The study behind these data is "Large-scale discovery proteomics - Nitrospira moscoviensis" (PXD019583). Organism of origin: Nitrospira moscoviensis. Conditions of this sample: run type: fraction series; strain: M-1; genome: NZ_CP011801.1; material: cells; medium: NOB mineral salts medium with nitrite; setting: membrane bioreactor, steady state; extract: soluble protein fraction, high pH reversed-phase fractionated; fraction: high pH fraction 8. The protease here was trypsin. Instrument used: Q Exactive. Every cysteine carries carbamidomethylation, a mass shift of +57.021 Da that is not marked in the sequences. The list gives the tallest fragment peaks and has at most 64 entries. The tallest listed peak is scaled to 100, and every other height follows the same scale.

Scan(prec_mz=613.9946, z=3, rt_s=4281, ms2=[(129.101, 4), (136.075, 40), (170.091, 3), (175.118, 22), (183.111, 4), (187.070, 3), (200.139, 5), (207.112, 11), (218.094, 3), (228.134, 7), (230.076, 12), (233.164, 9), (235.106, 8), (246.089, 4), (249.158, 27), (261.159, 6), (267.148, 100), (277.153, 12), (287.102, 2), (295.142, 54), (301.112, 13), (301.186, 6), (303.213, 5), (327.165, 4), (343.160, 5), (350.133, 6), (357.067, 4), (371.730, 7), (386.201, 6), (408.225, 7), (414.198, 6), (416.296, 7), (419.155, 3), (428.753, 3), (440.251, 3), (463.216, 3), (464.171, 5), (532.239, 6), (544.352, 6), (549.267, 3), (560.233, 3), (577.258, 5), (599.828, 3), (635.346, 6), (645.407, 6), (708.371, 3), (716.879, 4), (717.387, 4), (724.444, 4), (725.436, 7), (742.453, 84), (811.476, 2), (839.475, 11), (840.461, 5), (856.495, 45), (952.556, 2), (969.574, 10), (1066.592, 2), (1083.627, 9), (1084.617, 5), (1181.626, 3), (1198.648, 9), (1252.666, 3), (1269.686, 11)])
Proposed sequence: FFLYADNLNPTQLKR (very strong, 99%)
Mods: none
Calculated mass: 1838.9679 Da
Share of listed intensity explained: 89%
Backbone bonds with an ion: 13 of 14
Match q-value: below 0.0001
Source protein: Gamma-glutamylcyclotransferase (NITMOv2_1740, A0A0K2GB37)
Organism: Nitrospira moscoviensis
Fragment matches: y1 +R (175.118), y2 +K (303.213), y3 +L (416.296), y4 +Q (544.352), y5 +T (645.407), y6 +P (742.453), y6^2 (371.730), y7 +N (856.495), y7^2 (428.753), y8 +L (969.574), y9 +N (1083.627), y10 +D (1198.648), y10^2 (599.828), y11 +A (1269.686), y11^2 (635.346), y12^2 +Y (716.879), b2 +FF (295.142), b3 +L (408.225), y3-NH3^2 (200.139), y6-H2O (724.444), y7-NH3 (839.475), y8-NH3 (952.556), y9-NH3 (1066.592), y10-NH3 (1181.626), y11-NH3 (1252.666), y12-NH3^2 (708.371), a2 (267.148), internal AD (187.070), internal YA-CO (207.112), internal NL (228.134), internal DN (230.076), internal FL-CO (233.164), internal YA (235.106), internal LY-CO (249.158), internal FL (261.159), internal LY (277.153), internal ADN (301.112), internal PTQ (327.165), internal DNL (343.160), internal YAD (350.133), internal ADNL (414.198), internal PTQL (440.251), internal LYAD (463.216), imm Y (136.075), y12^2 M+1 (717.387)